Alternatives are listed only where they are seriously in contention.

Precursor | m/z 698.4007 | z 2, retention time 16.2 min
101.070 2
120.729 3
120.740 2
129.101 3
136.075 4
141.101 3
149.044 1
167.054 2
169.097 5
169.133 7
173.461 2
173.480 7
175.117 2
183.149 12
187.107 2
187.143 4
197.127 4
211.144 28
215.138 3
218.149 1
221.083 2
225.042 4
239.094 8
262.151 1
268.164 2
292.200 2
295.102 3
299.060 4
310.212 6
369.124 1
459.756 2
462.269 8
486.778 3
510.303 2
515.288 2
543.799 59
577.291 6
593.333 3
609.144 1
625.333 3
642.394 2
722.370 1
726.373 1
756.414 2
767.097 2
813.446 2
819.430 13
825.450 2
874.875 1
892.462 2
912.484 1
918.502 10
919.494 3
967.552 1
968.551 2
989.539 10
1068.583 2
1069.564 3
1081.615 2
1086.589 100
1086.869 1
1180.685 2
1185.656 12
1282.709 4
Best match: LPVPAVK[GG]DTVSR
Confidence in the match: 0.99
Other candidates: none
Chemical formula: C61H106N18O19 | Intensity explained: 78% | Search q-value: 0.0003 | Protein: Carnitine O-palmitoyltransferase 1, liver isoform (Cpt1a, P97742) | Precursor neutral mass: 1394.787 Da
Assigned peaks: 175.117 y1, 262.151 y2, 462.269 y4, 577.291 y5, 819.430 y6, 918.502 y7, 459.756 y7²⁺, 989.539 y8, 1086.589 y9, 543.799 y9²⁺, 1185.656 y10, 593.333 y10²⁺, 1282.709 y11, 211.144 b2, 310.212 b3, 1068.583 y9-H2O, 1069.564 y9-NH3, 292.200 b3-H2O, 183.149 a2, 141.101 internal PA-CO, 169.097 internal PA, 169.133 internal PV-CO, 187.107 internal VS, 197.127 internal PV, 268.164 internal VPA, 510.303 internal PAVK[GG], 625.333 internal PAVK[GG]D, 726.373 internal PAVK[GG]DT

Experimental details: The biological material was derived from Mus musculus. The sample: material: liver tissue; health: hepatocellular carcinoma. Digestion was done with trypsin. Spectra were acquired by HCD fragmentation; the instrument was Orbitrap Fusion.